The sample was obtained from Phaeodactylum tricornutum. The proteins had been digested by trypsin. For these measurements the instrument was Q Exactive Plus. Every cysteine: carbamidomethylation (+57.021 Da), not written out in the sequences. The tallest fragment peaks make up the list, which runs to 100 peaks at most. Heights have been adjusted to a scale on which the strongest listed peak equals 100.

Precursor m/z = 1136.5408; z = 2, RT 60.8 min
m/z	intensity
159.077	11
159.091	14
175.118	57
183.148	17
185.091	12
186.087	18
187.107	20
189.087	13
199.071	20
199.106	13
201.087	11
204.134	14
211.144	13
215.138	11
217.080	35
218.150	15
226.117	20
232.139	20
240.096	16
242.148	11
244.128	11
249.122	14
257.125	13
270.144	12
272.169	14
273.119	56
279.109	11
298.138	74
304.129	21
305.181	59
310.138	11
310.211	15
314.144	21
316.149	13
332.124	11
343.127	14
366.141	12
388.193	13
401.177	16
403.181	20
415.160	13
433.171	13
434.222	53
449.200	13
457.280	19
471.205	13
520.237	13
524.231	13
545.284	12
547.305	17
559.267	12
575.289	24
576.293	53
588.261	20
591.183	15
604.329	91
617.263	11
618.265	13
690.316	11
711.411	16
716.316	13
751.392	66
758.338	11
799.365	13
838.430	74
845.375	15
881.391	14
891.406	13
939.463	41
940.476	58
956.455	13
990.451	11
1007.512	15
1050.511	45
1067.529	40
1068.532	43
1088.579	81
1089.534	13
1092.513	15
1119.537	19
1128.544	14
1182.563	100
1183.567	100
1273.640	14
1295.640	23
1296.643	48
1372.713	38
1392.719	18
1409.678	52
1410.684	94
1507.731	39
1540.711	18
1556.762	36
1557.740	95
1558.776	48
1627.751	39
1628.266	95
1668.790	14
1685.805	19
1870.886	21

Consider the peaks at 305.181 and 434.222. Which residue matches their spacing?
Observed difference: 129.041. Matching residue: glutamate (E). Residue mass: 129.043.

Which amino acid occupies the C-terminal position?
Residue: lysine (K).

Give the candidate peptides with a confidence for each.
{"DTVSGQQFNIDQTSFGLESAK": "99%"}

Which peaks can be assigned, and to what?
189.087 a(2); 199.071 b(2)-H2O; 217.080 b(2); 218.150 y(2); 226.117 internal VSG-H2O; 244.128 internal VSG; 273.119 internal SGQ; 298.138 b(3)-H2O; 305.181 y(3); 314.144 internal GQQ; 316.149 b(3); 401.177 internal SGQQ; 403.181 b(4); 434.222 y(4); 547.305 y(5); 588.261 b(6); 604.329 y(6); 716.316 b(7); 751.392 y(7); 838.430 y(8); 845.375 b(8)-H2O; 939.463 y(9); 1050.511 y(10)-NH3; 1067.529 y(10); 1068.532 y(10) 13C; 1182.563 y(11); 1183.567 y(11) 13C; 1295.640 y(12); 1409.678 y(13); 1556.762 y(14)

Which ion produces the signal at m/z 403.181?
The ion at m/z 403.181 is b(4), corresponding to the first 4 residues (DTVS), charge 1+.

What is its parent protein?
Charged multivesicular body protein 5 (PHATR_18620, B5Y534), residues 80 to 100.

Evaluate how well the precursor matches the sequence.
The theoretical m/z is 1136.5400, which gives an error of +0.7 ppm.